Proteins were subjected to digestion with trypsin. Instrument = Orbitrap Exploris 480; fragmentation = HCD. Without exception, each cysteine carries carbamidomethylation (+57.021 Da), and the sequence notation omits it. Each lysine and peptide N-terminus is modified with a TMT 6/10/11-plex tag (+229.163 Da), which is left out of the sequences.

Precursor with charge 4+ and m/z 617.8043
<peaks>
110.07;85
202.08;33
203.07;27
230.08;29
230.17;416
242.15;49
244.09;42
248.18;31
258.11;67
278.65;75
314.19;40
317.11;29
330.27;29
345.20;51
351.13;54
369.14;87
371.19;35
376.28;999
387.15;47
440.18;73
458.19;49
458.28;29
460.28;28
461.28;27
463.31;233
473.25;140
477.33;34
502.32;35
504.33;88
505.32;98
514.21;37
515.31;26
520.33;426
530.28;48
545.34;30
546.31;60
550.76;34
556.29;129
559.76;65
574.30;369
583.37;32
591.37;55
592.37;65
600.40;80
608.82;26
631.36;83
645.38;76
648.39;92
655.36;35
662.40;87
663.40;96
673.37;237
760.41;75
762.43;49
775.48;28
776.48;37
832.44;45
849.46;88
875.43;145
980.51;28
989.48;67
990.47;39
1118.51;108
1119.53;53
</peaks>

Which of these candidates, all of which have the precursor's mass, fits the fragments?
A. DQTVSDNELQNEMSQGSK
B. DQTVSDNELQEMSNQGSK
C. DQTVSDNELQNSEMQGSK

Answer B: DQTVSDNELQEMSNQGSK. Compare the matched b and y ions: 12 for A, 15 for B and 12 for C.

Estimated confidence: 99%
Explained peaks: y1 376.28, y2 463.31, y3 520.33, y4 648.39, y5 762.43, y6 849.46, y7 980.51, b1 345.20, b2 473.25, b3 574.30, b4 673.37, b5 760.41, b6 875.43, b7 989.48, b8 1118.51, y3-H2O 502.32, y4-NH3 631.36, y6-NH3 832.44, b3-H2O 556.29, b4-H2O 655.36, a3 546.31, a4 645.38, int(SN) 202.08, int(SD) 203.07, int(DN) 230.08, int(LQ) 242.15, int(NE) 244.09, int(QE) 258.11, int(SDN) 317.11, int(ELQ) 371.19, intact tag 230.17